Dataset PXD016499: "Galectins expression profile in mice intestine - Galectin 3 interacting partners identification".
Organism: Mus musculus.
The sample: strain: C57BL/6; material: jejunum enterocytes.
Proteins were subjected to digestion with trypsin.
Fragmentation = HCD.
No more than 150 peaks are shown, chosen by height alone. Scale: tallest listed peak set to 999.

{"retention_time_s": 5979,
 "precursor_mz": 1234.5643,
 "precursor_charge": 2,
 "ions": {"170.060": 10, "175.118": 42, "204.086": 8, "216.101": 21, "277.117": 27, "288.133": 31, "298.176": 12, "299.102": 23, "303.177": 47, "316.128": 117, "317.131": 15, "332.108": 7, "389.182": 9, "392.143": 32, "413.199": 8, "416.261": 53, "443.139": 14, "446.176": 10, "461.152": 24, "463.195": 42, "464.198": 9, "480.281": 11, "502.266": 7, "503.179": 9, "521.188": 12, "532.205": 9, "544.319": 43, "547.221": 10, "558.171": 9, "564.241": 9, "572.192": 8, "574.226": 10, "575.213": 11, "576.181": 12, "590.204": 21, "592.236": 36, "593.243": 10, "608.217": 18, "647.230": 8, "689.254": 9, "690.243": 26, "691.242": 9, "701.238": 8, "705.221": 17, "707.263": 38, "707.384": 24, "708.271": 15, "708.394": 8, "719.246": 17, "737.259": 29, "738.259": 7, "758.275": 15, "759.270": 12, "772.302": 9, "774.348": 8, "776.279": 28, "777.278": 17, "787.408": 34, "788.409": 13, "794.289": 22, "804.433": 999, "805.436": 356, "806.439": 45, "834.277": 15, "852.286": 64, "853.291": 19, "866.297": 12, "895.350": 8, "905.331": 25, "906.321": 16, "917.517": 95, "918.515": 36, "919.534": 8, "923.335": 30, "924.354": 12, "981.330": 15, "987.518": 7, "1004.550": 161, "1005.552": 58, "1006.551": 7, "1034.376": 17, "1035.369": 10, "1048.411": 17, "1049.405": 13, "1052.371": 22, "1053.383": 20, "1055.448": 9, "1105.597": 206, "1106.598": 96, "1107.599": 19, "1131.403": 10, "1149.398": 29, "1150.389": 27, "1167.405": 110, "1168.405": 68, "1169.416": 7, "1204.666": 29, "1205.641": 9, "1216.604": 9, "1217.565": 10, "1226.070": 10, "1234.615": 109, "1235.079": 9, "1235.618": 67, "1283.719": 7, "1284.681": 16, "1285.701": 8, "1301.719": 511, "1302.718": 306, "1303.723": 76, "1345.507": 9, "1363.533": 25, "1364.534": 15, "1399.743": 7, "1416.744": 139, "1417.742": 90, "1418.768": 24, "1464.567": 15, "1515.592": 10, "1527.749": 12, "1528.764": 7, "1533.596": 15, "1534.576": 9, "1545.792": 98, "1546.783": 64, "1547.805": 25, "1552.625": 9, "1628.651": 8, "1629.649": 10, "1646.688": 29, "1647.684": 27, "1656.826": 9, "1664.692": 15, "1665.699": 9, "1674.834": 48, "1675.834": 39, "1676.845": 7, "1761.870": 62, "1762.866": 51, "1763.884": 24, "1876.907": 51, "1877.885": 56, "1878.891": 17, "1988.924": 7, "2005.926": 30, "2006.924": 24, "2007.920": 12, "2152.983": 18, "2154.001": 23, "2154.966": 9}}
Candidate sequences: {"WEFEDSEEDPVTSIPYQLQR": "very strong, 99%"}
Mods: none
Bonds covered: 18 of 19
Source protein: Ubiquitin carboxyl-terminal hydrolase 47 (Usp47, Q8BY87)
Position in protein: 219-238
Explained peaks:
m/z 175.118: y1 +R
m/z 303.177: y2 +Q
m/z 416.261: y3 +L
m/z 544.319: y4 +Q
m/z 707.384: y5 +Y
m/z 804.433: y6 +P
m/z 917.517: y7 +I
m/z 1004.550: y8 +S
m/z 1105.597: y9 +T
m/z 1204.666: y10 +V
m/z 1301.719: y11 +P
m/z 1416.744: y12 +D
m/z 1545.792: y13 +E
m/z 1674.834: y14 +E
m/z 1761.870: y15 +S
m/z 1876.907: y16 +D
m/z 2005.926: y17 +E
m/z 2152.983: y18 +F
m/z 316.128: b2 +WE
m/z 463.195: b3 +F
m/z 592.236: b4 +E
m/z 707.263: b5 +D
m/z 794.289: b6 +S
m/z 923.335: b7 +E
m/z 1052.371: b8 +E
m/z 1167.405: b9 +D
m/z 1363.533: b11 +PV
m/z 1464.567: b12 +T
m/z 1664.692: b14 +SI
m/z 787.408: y6-NH3
m/z 987.518: y8-NH3
m/z 1283.719: y11-H2O
m/z 1284.681: y11-NH3
m/z 1656.826: y14-H2O
m/z 1988.924: y17-NH3
m/z 574.226: b4-H2O
m/z 689.254: b5-H2O
m/z 776.279: b6-H2O
m/z 905.331: b7-H2O
m/z 1034.376: b8-H2O
m/z 1149.398: b9-H2O
m/z 1345.507: b11-H2O
m/z 1533.596: b13-H2O
m/z 1646.688: b14-H2O
m/z 288.133: a2
m/z 564.241: a4
m/z 895.350: a7
m/z 277.117: internal EF
m/z 298.176: internal PVT
m/z 332.108: internal EDS
m/z 389.182: internal PYQ
m/z 392.143: internal FED
m/z 413.199: internal DPVT
m/z 461.152: internal EDSE
m/z 502.266: internal IPYQ
m/z 521.188: internal EFED
m/z 317.131: b2 13C
m/z 464.198: b3 13C
m/z 593.243: b4 13C
m/z 708.271: b5 13C
m/z 708.394: y5 13C
m/z 777.278: b6-H2O 13C
m/z 788.409: y6-NH3 13C
m/z 805.436: y6 13C
m/z 806.439: y6 13C2
m/z 918.515: y7 13C
m/z 1005.552: y8 13C
m/z 1006.551: y8 13C2
m/z 1053.383: b8 13C
m/z 1106.598: y9 13C
m/z 1107.599: y9 13C2
m/z 1168.405: b9 13C
m/z 1169.416: b9 13C2
m/z 1302.718: y11 13C
m/z 1303.723: y11 13C2
m/z 1364.534: b11 13C
m/z 1417.742: y12 13C
m/z 1546.783: y13 13C
m/z 1647.684: b14-H2O 13C
m/z 1665.699: b14 13C
m/z 1675.834: y14 13C
m/z 1676.845: y14 13C2
m/z 1762.866: y15 13C
m/z 1763.884: y15 13C2
m/z 2006.924: y17 13C
m/z 2007.920: y17 13C2
m/z 2154.001: y18 13C